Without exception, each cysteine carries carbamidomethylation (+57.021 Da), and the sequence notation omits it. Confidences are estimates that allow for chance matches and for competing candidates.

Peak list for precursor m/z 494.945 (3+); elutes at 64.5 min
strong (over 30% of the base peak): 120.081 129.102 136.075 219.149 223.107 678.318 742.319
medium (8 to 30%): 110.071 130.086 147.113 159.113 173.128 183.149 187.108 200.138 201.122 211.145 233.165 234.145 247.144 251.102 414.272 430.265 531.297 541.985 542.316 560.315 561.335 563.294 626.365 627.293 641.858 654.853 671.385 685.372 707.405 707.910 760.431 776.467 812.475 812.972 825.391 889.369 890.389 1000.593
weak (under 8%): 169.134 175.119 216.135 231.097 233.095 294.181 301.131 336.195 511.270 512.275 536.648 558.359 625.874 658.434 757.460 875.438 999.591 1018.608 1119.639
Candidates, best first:
  ISYTEISKFPAVK | 99%
Modified residues: none
Calculated monoisotopic mass: 1481.8130 Da
Explained intensity: 36%
Backbone bonds with an ion: 8 of 12
Protein's organism: Bacteroides intestinalis
Precursor neutral mass: 1481.813 Da
Peak labels:
mz,ion
120.08,imm. F
129.10,y1-H2O+
130.09,y1-NH3+
136.08,imm. Y
147.11,y1+
159.11,y3++
173.13,a2+
201.12,b2+
336.20,a3+
414.27,y4+
561.34,y5+
641.86,y11++
685.37,y12++
776.47,y7+
1000.59,y9-H2O+
1119.64,y10+

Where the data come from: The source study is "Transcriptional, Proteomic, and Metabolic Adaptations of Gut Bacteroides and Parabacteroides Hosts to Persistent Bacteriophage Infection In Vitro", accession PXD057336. Protein cleavage by trypsin. MS instrument: Orbitrap Exploris 480 | fragmentation: HCD.